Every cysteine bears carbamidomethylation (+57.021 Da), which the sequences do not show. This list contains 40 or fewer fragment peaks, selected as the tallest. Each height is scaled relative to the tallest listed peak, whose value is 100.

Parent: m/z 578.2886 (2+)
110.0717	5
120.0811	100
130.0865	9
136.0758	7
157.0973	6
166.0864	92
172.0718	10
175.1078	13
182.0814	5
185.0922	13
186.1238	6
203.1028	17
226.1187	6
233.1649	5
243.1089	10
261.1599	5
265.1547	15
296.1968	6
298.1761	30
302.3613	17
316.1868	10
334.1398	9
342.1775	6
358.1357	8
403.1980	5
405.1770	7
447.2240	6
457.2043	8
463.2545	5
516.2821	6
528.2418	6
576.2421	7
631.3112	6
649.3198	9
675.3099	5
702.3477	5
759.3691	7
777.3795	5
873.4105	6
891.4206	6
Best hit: TTIFADAGNVF
Confidence: 99%
Elemental formula: C53H78N12O17
Calculated mass: 1154.5608 Da
Explained intensity: 82%
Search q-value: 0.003
Cleavage: one end was not made by the enzyme
Order not fixed by the main ion series: A5-D6, A7-G8
Assigned peaks:
166.09 → y(1)
265.15 → y(2)
203.10 → b(2)
316.19 → b(3)
463.25 → b(4)
649.32 → b(6)
777.38 → b(8)
891.42 → b(9)
675.31 → y(7)-H2O
185.09 → b(2)-H2O
298.18 → b(3)-H2O
516.28 → b(5)-H2O
631.31 → b(6)-H2O
702.35 → b(7)-H2O
759.37 → b(8)-H2O
873.41 → b(9)-H2O
175.11 → a(2)
172.07 → int. GN
233.16 → int. IF-CO
243.11 → int. AGN
261.16 → int. IF
334.14 → int. FAD
342.18 → int. AGNV
358.14 → int. DAGN
405.18 → int. FADA
447.22 → int. IFAD
120.08 → immonium F

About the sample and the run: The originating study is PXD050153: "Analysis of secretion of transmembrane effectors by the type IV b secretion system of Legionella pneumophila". Material from Legionella pneumophila was analysed. Proteolysis: trypsin. Instrument: Q Exactive (fragmentation by HCD).